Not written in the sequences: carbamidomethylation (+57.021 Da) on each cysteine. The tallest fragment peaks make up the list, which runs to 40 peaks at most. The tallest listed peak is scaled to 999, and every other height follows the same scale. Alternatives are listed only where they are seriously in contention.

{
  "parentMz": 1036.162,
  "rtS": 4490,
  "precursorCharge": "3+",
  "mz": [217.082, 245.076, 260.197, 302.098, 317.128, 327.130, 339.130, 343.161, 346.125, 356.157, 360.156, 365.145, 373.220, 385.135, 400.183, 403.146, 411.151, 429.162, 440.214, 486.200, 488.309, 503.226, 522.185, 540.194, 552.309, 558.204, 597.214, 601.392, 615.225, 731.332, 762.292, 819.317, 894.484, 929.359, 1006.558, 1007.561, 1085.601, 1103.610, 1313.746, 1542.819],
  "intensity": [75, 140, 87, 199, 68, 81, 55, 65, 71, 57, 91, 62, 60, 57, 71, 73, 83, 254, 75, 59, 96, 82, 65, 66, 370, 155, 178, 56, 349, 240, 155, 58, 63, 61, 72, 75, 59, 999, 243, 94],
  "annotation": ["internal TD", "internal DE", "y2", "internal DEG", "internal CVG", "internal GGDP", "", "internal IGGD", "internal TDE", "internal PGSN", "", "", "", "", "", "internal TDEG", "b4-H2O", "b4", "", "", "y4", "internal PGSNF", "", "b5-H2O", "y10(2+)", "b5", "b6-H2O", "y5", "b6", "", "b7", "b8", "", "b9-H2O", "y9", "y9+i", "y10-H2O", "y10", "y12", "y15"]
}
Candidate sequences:
1. [Gln->pyro-Glu]-QTTDEGFGQSTCVGIGGDPIPGSNFIDILK, 90%
Modifications: cyclisation to pyroglutamate on the N-terminus; Bond coverage: 12 of 29; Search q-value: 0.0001; Taxon: Aliivibrio salmonicida; Residues the ladder does not order: Q1-D4, Q9-I15, G16-D18, P19-I20, G22-F25, D27-I28, L29-K30

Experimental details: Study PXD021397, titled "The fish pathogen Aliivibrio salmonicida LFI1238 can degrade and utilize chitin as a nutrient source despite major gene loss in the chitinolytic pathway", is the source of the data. The sample was obtained from Aliivibrio salmonicida LFI1238. Sample details: strain: LFI1238; medium: minimal medium with 1% beta-chitin as sole carbon source; time: mid-exponential phase. Proteolytic enzyme: trypsin. Mass spectrometer: Q Exactive. Fragmentation method: HCD.